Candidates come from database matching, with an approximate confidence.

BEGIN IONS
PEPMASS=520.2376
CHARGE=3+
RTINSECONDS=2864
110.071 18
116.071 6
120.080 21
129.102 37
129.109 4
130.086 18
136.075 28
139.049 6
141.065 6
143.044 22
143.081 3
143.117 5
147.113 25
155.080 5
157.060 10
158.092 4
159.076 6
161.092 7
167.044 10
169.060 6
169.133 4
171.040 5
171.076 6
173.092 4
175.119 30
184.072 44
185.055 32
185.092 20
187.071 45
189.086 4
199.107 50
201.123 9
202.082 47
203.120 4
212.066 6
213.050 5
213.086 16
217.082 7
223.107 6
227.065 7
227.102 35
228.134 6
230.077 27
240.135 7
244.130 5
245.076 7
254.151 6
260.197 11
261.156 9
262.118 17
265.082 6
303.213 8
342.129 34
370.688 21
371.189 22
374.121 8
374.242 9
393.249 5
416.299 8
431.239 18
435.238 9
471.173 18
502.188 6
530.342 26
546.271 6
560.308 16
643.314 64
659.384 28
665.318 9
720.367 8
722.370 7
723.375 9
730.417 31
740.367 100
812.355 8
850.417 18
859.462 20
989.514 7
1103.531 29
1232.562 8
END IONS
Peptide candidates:
#1 NDPEDEEAENIRK [99%]
PTMs: none; Chemical formula: C62H99N19O28; Theoretical neutral mass: 1557.6907 Da; Precursor error: +0.2 ppm; Precursor neutral mass: 1557.691 Da; Residues the ladder does not order: N1-D2, D5-E6
Peak identities: 129.102 = y1-H2O | 130.086 = y1-NH3 | 147.113 = y1 | 202.082 = a2 | 212.066 = b2-H2O | 213.050 = b2-NH3 | 230.077 = b2 | 303.213 = y2 | 342.129 = int DPE | 374.121 = int EDE | 416.299 = y3 | 471.173 = int PEDE | 530.342 = y4 | 659.384 = y5 | 665.318 = y11++ | 730.417 = y6 | 859.462 = y7 | 1103.531 = y9 | 1232.562 = y10

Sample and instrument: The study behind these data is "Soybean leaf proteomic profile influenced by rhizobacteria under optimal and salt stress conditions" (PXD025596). Sample: Glycine max. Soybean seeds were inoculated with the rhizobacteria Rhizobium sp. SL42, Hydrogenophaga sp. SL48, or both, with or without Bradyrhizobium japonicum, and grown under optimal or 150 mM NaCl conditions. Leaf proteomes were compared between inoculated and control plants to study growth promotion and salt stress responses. The sample was digested using trypsin. Note that the instrument was Q Exactive HF.